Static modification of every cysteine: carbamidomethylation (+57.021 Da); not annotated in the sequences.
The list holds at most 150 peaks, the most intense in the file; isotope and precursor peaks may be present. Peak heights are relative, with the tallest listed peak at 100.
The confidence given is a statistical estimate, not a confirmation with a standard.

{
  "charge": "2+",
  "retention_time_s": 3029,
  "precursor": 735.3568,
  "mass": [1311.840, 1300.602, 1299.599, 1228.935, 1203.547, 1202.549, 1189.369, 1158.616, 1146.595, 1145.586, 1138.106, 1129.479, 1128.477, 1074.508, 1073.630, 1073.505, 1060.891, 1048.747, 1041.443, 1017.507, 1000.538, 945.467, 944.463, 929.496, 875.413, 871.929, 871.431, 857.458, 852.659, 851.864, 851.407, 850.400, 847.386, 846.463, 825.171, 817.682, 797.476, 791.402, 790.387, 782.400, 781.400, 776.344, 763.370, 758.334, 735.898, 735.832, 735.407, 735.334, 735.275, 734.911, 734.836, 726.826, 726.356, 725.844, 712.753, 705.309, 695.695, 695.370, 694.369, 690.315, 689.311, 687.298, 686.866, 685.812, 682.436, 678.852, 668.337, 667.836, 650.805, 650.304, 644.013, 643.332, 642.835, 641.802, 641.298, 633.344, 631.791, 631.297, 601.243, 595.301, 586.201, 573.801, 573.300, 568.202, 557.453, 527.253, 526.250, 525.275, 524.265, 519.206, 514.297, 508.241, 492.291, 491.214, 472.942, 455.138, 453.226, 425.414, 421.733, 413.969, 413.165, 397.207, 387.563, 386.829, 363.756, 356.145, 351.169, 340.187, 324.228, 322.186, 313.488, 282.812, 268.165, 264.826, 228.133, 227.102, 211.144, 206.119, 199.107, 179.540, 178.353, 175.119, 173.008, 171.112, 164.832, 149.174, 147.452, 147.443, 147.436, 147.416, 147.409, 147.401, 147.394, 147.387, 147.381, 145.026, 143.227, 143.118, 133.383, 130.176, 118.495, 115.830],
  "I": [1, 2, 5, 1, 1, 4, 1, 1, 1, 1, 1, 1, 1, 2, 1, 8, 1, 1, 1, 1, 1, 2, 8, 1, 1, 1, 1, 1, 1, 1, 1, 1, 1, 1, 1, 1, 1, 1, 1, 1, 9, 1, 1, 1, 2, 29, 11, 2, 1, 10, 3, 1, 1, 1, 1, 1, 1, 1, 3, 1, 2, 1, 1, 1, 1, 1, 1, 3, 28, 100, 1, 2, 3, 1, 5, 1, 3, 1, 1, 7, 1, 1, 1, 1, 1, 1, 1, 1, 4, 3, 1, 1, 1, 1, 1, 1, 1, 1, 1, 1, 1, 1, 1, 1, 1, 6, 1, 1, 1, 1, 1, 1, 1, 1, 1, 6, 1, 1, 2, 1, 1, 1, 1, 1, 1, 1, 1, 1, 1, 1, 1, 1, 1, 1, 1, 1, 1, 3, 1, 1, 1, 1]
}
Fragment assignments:
m/z 143.12: a2
m/z 171.11: b2
m/z 175.12: y1
m/z 199.11: PE-CO internal
m/z 211.14: LP internal
m/z 227.10: PE internal
m/z 268.17: b3
m/z 322.19: y2
m/z 340.19: LPE internal
m/z 356.15: PEE internal
m/z 397.21: b4
m/z 453.23: y3
m/z 508.24: b5-H2O
m/z 519.21: PEEY internal
m/z 524.27: y4
m/z 526.25: b5
m/z 527.25: b5 13C
m/z 595.30: y5
m/z 641.30: y11-H2O^2
m/z 641.80: y11-H2O^2 13C
m/z 650.30: y11^2
m/z 650.81: y11^2 13C
m/z 689.31: b6
m/z 690.32: b6 13C
m/z 694.37: y6
m/z 695.37: y6 13C
m/z 705.31: PEEYSV internal
m/z 726.36: parent-H2O^2
m/z 758.33: b7-H2O
m/z 776.34: b7
m/z 781.40: y7
m/z 782.40: y7 13C
m/z 875.41: b8
m/z 944.46: y8
m/z 945.47: y8 13C
m/z 1073.51: y9
m/z 1074.51: y9 13C
m/z 1202.55: y10
m/z 1203.55: y10 13C
m/z 1299.60: y11
m/z 1300.60: y11 13C
Call: GLPEEYSVAAMFR
Assignment confidence: 0.99
Alternatives: n/a
Calculated monoisotopic mass: 1468.7021 Da | Mass error: -2.0 ppm | Backbone bonds with an ion: 11 of 12 | Precursor neutral mass: 1468.699 Da

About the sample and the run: Precursors were fragmented using HCD. Material: synthetic peptides.